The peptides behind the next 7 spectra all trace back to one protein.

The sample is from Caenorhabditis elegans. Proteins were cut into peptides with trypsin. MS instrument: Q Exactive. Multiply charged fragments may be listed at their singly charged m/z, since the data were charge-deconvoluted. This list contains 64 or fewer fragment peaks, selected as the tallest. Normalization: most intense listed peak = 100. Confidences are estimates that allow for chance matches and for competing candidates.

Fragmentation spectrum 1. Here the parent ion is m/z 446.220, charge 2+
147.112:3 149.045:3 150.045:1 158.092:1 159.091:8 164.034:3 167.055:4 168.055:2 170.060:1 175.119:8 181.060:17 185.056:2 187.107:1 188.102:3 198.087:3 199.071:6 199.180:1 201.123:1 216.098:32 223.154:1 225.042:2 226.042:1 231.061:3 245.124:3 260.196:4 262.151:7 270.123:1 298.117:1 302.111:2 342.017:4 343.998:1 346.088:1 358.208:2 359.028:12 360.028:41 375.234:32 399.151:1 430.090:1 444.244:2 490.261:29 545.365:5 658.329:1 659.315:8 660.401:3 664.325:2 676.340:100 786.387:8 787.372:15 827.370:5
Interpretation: SQWDLSR
Assignment confidence: high
Lower-ranked matches: none
Peak assignments:
* 676.340 = y5
* 375.234 = y3
* 216.098 = b2
* 490.261 = y4
* 787.372 = y6-NH3
* 159.091 = Imm-W
* 175.119 = y1
* 786.387 = y6-H2O
* 659.315 = y5-NH3
* 262.151 = y2
* 199.071 = b2-NH3
* 245.124 = y2-NH3
* 188.102 = a2
* 198.087 = b2-H2O
* 302.111 = int WD
* 358.208 = y3-NH3
* 658.329 = y5-H2O
* 158.092 = y1-NH3
* 201.123 = int LS

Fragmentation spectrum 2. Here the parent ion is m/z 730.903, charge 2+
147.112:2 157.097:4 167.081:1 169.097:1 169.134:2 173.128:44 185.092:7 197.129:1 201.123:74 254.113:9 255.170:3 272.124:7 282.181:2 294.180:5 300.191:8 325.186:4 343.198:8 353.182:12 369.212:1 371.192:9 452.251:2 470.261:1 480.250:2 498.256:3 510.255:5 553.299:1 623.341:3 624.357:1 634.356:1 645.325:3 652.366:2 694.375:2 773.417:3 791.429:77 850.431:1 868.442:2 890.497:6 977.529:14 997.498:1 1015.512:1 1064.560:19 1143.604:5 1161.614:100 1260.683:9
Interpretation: TVVPSSVPALSEFK
Assignment confidence: high
Lower-ranked matches: none
Peak assignments:
* 1161.614 = y11
* 791.429 = y7
* 201.123 = b2
* 173.128 = a2
* 1064.560 = y10
* 977.529 = y9
* 254.113 = int PSS-H2O
* 1260.683 = y12
* 371.192 = int VPSS
* 300.191 = b3
* 185.092 = int PS
* 272.124 = int PSS
* 890.497 = y8
* 510.255 = y4
* 294.180 = y2
* 1143.604 = y11-H2O
* 157.097 = int PS-CO
* 498.256 = int PALSE
* 645.325 = int PALSEF
* 623.341 = y5
* 773.417 = y7-H2O
* 282.181 = b3-H2O
* 169.134 = int VP-CO
* 694.375 = y6
* 652.366 = b7-H2O
* 147.112 = y1
* 167.081 = int PS-H2O
* 169.097 = int PA
* 197.129 = int VP
* 553.299 = b6-H2O
* 369.212 = int PALS

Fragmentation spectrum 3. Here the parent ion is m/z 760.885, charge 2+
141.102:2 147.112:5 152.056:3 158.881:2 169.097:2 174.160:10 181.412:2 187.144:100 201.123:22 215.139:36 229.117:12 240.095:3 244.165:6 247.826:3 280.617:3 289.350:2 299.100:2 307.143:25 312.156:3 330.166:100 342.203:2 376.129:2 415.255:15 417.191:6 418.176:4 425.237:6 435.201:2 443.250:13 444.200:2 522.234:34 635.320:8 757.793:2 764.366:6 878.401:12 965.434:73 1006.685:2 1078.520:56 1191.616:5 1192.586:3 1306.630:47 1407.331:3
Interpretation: TLDILSNELSQC(cam)K
Assignment confidence: high
Lower-ranked matches: none
Peak assignments:
* 330.166 = b3
* 187.144 = a2
* 965.434 = y8
* 1078.520 = y9
* 1306.630 = y11
* 215.139 = b2
* 522.234 = y4
* 307.143 = y2
* 201.123 = int LS
* 415.255 = a4
* 443.250 = b4
* 229.117 = int LD
* 878.401 = y7
* 635.320 = y5
* 764.366 = y6
* 425.237 = b4-H2O
* 417.191 = y3-H2O
* 147.112 = y1
* 418.176 = y3-NH3
* 312.156 = b3-H2O
* 342.203 = int LDI
* 435.201 = y3
* 376.129 = int SQC(cam)

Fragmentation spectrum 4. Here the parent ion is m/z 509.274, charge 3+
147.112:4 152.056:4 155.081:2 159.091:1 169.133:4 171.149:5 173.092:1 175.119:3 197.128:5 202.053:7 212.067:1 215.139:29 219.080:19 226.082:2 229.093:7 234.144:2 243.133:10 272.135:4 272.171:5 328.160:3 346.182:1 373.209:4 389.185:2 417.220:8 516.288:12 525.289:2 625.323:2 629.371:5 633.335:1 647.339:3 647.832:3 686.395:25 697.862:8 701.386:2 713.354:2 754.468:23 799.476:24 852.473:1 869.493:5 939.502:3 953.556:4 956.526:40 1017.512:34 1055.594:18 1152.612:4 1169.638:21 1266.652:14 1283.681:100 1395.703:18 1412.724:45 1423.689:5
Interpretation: LENNVSDVLNRPR
Assignment confidence: high
Lower-ranked matches: none
Peak assignments:
* 1283.681 = y11
* 1412.724 = y12
* 956.526 = y8
* 215.139 = a2
* 754.468 = y6
* 1169.638 = y10
* 1055.594 = y9
* 1395.703 = y12-NH3
* 1266.652 = y11-NH3
* 243.133 = b2
* 697.862 = y12-H2O^2
* 229.093 = int NN
* 272.171 = y2
* 869.493 = y7
* 1152.612 = y10-NH3
* 328.160 = int NNV
* 175.119 = y1
* 939.502 = y8-NH3
* 525.289 = y4-NH3
* 633.335 = y11-H2O^2
* 852.473 = y7-NH3

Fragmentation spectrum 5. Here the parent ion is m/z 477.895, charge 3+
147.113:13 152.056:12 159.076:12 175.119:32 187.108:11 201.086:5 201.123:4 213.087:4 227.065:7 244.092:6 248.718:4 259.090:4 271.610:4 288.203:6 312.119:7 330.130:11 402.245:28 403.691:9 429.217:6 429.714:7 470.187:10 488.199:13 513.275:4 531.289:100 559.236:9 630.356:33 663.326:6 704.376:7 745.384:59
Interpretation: SAEEAAQDVENLR
Assignment confidence: high
Lower-ranked matches: none
Peak assignments:
* 531.289 = y4
* 745.384 = y6
* 630.356 = y5
* 175.119 = y1
* 402.245 = y3
* 488.199 = b5
* 159.076 = b2
* 330.130 = int AEE
* 470.187 = b5-H2O
* 559.236 = b6
* 312.119 = int AEE-H2O
* 244.092 = int QD
* 288.203 = y2
* 201.086 = int AE
* 259.090 = int EE
* 513.275 = y4-H2O

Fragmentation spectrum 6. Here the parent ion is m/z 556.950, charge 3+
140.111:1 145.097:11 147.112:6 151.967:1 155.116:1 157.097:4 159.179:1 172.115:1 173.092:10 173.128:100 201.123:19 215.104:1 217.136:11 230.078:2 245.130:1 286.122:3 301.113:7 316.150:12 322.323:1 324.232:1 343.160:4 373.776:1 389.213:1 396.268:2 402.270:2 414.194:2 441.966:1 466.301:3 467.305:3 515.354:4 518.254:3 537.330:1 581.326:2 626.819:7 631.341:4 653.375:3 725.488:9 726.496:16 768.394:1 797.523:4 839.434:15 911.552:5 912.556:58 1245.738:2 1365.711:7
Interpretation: ATMLNDAIAHLENQK
Assignment confidence: high
Lower-ranked matches: none
Peak assignments:
* 839.434 = y7
* 145.097 = a2
* 173.092 = b2
* 1365.711 = y12
* 626.819 = y11^2
* 147.112 = y1
* 631.341 = y5
* 286.122 = b3-H2O
* 518.254 = y4
* 768.394 = y6
* 389.213 = y3

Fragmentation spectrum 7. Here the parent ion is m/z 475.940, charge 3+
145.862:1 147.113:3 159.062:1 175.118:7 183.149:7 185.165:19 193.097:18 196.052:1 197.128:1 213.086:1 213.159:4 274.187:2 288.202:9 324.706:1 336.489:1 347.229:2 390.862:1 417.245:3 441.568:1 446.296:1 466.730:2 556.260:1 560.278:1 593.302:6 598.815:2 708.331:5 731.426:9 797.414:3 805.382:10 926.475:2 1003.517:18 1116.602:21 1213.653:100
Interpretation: LVPLVRESDELR
Assignment confidence: high
Lower-ranked matches: none
Peak assignments:
* 1213.653 = y10
* 1116.602 = y9
* 185.165 = a2
* 1003.517 = y8
* 288.202 = y2
* 175.118 = y1
* 213.159 = b2
* 417.245 = y3
* 598.815 = y10-NH3^2
* 197.128 = int VP

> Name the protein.
Nuclear anchorage protein 1 (anc-1, Q9N4M4).